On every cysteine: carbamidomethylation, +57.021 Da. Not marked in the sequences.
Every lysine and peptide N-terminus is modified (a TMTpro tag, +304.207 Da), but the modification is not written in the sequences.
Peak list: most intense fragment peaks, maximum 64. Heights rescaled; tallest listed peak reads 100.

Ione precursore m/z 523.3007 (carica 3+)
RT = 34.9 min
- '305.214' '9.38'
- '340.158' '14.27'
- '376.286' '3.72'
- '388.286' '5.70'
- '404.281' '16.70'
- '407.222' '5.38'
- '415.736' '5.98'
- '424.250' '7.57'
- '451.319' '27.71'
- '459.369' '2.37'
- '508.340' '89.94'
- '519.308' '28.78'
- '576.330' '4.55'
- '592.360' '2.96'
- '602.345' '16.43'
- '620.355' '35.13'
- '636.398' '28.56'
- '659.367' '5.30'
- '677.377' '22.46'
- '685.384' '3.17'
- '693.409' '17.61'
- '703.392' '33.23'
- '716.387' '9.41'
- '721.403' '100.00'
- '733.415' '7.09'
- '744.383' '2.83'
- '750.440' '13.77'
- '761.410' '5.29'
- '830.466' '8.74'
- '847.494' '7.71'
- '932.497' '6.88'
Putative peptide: VDTTPNQGK
Estimated confidence: confident
Mods: only the fixed ones; Formula: C55[13C]14H116N14[15N]4O22; Monoisotopic mass: 1566.8863 Da; Mass error: -3.8 ppm; Explained intensity: 88%; Backbone bonds with an ion: 8 of 8; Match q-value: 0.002; From protein: Ribosome-binding protein 1 (RRBP1, Q9P2E9); Protein's organism: Homo sapiens; Observed mass: 1566.880 Da; Order not fixed by the main ion series: none
What each peak is:
- whole tag, 305.21
- internal-PNQ, 340.16
- a1, 376.29
- b1, 404.28
- y5-NH3 2+, 415.74
- y5 2+, 424.25
- y1, 451.32
- y2, 508.34
- b2, 519.31
- a3, 592.36
- b3-H2O, 602.35
- b3, 620.36
- y3, 636.40
- a4, 693.41
- b4-H2O, 703.39
- b4, 721.40
- y4-NH3, 733.42
- y4, 750.44
- y5-NH3, 830.47
- y5, 847.49
- b6, 932.50

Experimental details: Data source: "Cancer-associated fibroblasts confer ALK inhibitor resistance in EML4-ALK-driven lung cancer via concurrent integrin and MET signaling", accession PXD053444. Sample origin: Homo sapiens. Sample details: run type: fraction series; extract: whole proteome (no phospho-enrichment); tmt channels: vehicle (DMSO) or ALK inhibitor (AL1), monoculture or coculture with fibroblasts, 4 replicates each; fraction: 13. Proteins were cut into peptides with trypsin. MS/MS acquired on Q Exactive.